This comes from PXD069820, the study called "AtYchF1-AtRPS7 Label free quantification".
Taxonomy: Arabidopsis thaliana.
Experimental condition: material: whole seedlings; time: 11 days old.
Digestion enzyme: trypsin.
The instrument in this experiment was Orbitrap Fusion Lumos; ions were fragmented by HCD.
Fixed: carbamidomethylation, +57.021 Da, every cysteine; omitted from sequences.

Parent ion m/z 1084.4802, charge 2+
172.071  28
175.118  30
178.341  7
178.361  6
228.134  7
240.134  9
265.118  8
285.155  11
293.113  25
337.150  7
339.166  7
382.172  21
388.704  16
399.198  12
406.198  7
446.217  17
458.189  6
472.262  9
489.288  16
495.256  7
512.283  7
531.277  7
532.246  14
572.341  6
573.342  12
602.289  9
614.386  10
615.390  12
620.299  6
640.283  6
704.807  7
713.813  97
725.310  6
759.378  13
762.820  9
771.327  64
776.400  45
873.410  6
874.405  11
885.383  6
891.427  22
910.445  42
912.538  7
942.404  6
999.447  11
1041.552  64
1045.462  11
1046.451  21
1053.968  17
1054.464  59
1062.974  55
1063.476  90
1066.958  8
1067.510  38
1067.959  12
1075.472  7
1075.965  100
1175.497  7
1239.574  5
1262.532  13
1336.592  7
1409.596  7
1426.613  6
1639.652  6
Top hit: [Carbamyl]-QLNLDDFSEGDDSAESARR
Match confidence: likely
Annotated peaks: 1075.965 (prec-NH3++); 713.813 (y13++); 1063.476 (y10); 771.327 (y14++); 776.400 (y7); 175.118 (y1); 172.071 (b1); 891.427 (y8); 382.172 (b3-NH3); 1046.451 (y10-NH3); 489.288 (y4); 532.246 (y10++); 1262.532 (y12-NH3); 759.378 (y7-NH3); 399.198 (b3); 1045.462 (y10-H2O); 874.405 (y8-NH3); 285.155 (b2); 762.820 (y14-NH3++); 472.262 (y4-NH3); 704.807 (y13-H2O++); 228.134 (internal LN); 1175.497 (y11-NH3); 512.283 (b4); 495.256 (b4-NH3); 1075.472 (prec-H2O++); 1409.596 (y13-NH3); 1639.652 (y15-NH3); 1426.613 (y13); 942.404 (y17++); 885.383 (y16++); 458.189 (internal NLDD); 873.410 (y8-H2O); 725.310 (b6-NH3); 640.283 (y12++)